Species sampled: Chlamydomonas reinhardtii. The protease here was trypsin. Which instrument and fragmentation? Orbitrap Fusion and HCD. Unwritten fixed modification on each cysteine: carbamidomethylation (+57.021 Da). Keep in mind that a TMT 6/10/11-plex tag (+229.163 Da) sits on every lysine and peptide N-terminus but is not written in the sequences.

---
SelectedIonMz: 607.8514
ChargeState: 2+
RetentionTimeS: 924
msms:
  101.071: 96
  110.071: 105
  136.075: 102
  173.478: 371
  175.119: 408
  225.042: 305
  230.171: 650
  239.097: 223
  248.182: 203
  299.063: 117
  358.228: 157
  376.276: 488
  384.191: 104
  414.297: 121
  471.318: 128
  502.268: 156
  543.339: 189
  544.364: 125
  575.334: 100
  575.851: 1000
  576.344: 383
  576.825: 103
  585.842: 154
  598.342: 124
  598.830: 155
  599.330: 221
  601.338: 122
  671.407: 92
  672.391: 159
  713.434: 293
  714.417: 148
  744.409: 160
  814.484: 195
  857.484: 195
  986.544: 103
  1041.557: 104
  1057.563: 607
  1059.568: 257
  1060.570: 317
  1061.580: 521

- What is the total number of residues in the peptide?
  Length: 8 residues.

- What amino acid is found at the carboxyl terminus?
  Arginine, symbol R.

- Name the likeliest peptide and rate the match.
  QLLETPER
Posterior probability: 95%

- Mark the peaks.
  101.071 imm(Q), 175.119 y1, 230.171 whole tag, 358.228 b1, 384.191 y3-NH3, 471.318 b2, 502.268 y4, 599.330 precursor-NH3(2+), 713.434 b4, 814.484 b5, 857.484 y7

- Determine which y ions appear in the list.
  y1, y4 and y7.